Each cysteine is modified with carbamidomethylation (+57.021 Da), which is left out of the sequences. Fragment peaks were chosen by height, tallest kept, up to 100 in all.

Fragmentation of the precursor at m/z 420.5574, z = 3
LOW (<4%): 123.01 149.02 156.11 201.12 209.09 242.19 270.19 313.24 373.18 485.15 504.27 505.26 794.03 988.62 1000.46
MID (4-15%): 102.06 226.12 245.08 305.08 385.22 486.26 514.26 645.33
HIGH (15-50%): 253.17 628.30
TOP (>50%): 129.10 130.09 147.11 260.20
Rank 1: LRDENKEDIK (confident, 99%)
Modified residues: none | Calculated monoisotopic mass: 1258.6517 Da | Intensity explained: 87% | Bonds covered: 7 of 9 | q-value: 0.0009 | From protein: Biotin carboxylase (SMACR_09567, A0A8S8ZG96) | Precursor neutral mass: 1258.650 Da
Peaks accounted for: y1 at 147.11 | y2 at 260.20 | y4 at 504.27 | b2 at 270.19 | b3 at 385.22 | b4 at 514.26 | b5 at 628.30 | y1-H2O at 129.10 | y1-NH3 at 130.09 | y2-H2O at 242.19 | y4-H2O at 486.26 | b2-NH3 at 253.17 | internal DE at 245.08 | internal KED at 373.18 | immonium E at 102.06

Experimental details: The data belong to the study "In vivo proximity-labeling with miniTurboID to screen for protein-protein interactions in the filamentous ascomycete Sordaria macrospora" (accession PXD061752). The sample derives from Sordaria macrospora. Conditions of this sample: material: mycelium, biotin affinity-enriched proteins; medium: Biomalt maize medium. The protease here was trypsin. Spectrometer: Q Exactive HF. Multiply charged fragments may be listed at their singly charged m/z, since the data were charge-deconvoluted.